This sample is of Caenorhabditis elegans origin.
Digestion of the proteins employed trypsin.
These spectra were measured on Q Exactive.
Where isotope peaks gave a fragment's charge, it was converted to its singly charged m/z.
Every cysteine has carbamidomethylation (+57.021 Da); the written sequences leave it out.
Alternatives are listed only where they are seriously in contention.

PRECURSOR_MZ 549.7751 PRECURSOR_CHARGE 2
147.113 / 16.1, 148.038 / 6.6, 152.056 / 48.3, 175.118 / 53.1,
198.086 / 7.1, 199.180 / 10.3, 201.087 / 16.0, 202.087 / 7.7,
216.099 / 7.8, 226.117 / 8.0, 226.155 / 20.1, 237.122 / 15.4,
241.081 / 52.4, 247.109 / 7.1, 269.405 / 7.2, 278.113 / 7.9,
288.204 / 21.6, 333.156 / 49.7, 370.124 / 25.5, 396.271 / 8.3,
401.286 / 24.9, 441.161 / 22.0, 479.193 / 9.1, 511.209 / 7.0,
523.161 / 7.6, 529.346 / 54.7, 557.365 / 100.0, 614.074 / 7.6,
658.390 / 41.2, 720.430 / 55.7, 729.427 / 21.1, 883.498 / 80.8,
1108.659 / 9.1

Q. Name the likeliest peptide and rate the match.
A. (pyro)-QEEAEQLIR
Probability correct: 99%
Next best: nothing close

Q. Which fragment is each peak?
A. 175.118 = y1, 288.204 = y2, 401.286 = y3, 529.346 = y4, 658.390 = y5, 729.427 = y6, 241.081 = b2, 370.124 = b3, 441.161 = b4

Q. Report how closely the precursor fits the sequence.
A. Referenced to the computed m/z of 549.7749, the error is +0.3 ppm.

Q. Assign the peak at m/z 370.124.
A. m/z 370.124 is b3: the first 3 residues (QEE), charge 1+.